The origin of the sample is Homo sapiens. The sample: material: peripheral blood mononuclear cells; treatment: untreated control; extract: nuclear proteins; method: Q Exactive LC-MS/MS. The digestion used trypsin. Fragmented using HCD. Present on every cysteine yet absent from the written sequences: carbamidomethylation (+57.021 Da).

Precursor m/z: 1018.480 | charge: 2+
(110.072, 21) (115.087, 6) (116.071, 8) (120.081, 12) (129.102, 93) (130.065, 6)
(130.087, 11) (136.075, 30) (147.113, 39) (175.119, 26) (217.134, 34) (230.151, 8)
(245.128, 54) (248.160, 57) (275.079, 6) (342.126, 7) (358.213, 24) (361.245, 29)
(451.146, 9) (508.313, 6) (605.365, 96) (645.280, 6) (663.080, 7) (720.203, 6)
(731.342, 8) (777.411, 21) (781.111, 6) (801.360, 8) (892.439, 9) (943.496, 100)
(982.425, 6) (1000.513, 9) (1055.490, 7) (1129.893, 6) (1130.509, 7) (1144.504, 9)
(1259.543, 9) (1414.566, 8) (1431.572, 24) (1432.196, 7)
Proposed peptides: {"KLCNSQSYYN[Deamidated]GDPFITK": 0.99}
Mods: deamidation on N10 | Intensity explained: 72% | Backbone bonds with an ion: 9 of 16 | Protein's organism: Homo sapiens | Measured neutral mass: 2034.945 Da
Matched peaks: 120.08 = imm. F, 129.10 = y1-H2O, 130.09 = y1-NH3, 136.08 = imm. Y, 147.11 = y1, 217.13 = internal-PF-CO, 230.15 = y2-H2O, 245.13 = internal-PF, 248.16 = y2, 275.08 = internal-CN, 358.21 = internal-PFI, 361.25 = y3, 451.15 = internal-YN[Deamidated]GD, 508.31 = y4, 605.37 = y5, 731.34 = b6, 777.41 = y7, 801.36 = b7-NH3, 892.44 = y8, 1055.49 = y9, 1144.50 = b9, 1259.54 = b10, 1414.57 = b12-NH3, 1431.57 = b12